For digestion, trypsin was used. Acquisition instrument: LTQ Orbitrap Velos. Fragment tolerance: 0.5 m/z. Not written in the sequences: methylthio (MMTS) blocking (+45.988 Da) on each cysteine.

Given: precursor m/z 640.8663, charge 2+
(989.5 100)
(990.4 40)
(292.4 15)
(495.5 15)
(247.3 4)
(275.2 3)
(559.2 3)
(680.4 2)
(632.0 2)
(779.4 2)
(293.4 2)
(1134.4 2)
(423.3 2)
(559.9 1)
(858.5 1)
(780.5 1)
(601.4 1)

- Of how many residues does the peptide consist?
  10 residues.

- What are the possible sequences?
  YKPLVQEYLK
P(correct): 0.99
Could also be: none close

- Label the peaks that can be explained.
  b2-NH3: 275.2
b5-H2O^2 or b2: 292.4
y3: 423.3
y8^2: 495.5
b5: 601.4
precursor-H2O^2: 632.0
y5: 680.4
y6: 779.4
y6 iso1: 780.5
b7: 858.5
y8: 989.5
y8 iso1: 990.4

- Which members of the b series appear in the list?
  b5 and b7.